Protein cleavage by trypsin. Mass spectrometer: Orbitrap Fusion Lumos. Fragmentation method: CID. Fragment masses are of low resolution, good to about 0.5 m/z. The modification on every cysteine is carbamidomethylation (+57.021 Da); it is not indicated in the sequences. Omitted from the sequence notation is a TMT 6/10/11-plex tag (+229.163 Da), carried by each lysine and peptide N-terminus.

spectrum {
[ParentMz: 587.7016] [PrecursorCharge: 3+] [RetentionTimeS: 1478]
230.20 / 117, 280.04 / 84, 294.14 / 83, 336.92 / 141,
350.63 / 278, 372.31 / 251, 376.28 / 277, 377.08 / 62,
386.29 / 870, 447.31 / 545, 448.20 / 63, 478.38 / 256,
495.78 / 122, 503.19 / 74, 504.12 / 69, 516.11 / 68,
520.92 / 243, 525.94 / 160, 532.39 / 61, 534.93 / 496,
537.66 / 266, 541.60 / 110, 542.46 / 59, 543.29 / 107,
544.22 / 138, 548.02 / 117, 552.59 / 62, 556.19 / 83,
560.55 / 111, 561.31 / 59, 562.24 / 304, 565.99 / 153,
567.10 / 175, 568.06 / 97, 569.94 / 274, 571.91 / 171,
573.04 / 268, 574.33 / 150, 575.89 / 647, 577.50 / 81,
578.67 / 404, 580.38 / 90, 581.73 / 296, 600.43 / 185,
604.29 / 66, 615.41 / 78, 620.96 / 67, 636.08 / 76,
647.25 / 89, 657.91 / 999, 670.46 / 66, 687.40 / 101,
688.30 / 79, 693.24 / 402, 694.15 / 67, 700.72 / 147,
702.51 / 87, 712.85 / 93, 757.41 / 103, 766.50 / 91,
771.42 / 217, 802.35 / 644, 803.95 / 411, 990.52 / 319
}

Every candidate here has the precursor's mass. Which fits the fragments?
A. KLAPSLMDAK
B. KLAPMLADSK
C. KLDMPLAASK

Candidate A.

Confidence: 99%
Assignments: 376.28 -> y1+ +K; 562.24 -> y3+ +DA; 693.24 -> y4+ +M; 990.52 -> y7+ +PSL; 495.78 -> y7++; 294.14 -> b1++ +K; 350.63 -> b2++ +L; 771.42 -> b3+ +A; 386.29 -> b3++; 478.38 -> b5++ +PS; 534.93 -> b6++ +L; 600.43 -> b7++ +M; 657.91 -> b8++ +D; 544.22 -> y3-H2O+; 525.94 -> b6-H2O++; 447.31 -> y2+ or y6++; 581.73 -> precursor-H2O+++; 694.15 -> y4+ iso1